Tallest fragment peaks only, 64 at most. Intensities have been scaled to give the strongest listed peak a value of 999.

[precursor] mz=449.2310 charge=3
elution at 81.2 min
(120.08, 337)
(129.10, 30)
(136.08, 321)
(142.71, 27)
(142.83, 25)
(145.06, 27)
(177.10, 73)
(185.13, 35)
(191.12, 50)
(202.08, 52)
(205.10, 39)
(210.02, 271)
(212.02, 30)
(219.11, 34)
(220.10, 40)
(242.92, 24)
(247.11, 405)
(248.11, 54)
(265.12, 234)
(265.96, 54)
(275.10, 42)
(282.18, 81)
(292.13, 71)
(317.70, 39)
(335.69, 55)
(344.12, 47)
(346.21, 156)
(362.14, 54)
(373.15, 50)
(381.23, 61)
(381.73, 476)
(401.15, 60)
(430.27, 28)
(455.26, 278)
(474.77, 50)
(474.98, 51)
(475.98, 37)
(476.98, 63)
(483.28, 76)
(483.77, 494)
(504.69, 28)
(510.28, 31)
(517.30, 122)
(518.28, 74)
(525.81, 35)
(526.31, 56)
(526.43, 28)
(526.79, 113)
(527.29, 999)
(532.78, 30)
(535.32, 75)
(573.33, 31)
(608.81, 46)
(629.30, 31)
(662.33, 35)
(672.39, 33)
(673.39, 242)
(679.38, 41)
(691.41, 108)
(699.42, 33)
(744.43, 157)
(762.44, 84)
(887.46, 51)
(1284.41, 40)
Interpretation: EYSGFAGVSR(+10)PR(+10), probability 99%
Modified residues: a heavy SILAC label on R10 and a heavy SILAC label on R12
Chemical formula: C46[13C]12H88N10[15N]8O18
Calculated monoisotopic mass: 1344.6689 Da
Mass error: +1.7 ppm
Explained intensity: 67%
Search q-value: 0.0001
From protein: Bcl-2-associated transcription factor 1 (BCLAF1, Q9NYF8)
Location: 785-796
Organism: Homo sapiens
Residues whose order the peaks leave open: S9-R10
Peaks accounted for: 120.08 immonium F | 136.08 immonium Y | 145.06 int SG | 177.10 int GF-CO | 185.13 y1 | 191.12 int FA-CO | 205.10 int GF | 219.11 int FA | 265.12 a2 | 275.10 b2-H2O | 282.18 y2 | 292.13 int SGF | 317.70 y5++ | 346.21 y6++ | 362.14 b3-H2O | 381.73 y7++ | 455.26 y8++ | 474.77 y9-H2O++ | 483.77 y9++ | 518.28 y10-H2O++ | 527.29 y10++ | 535.32 y4 | 608.81 y11++ | 673.39 y6-H2O | 691.41 y6 | 744.43 y7-H2O | 762.44 y7

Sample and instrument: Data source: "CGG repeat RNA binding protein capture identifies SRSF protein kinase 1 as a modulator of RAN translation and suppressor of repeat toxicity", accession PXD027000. Sample source (organism): Homo sapiens. Sample details: strain: HEK293T; material: cells; extract: FLAG pull-down of PP7-tagged RNA. The sample was digested using trypsin. These are HCD spectra acquired on Orbitrap Fusion.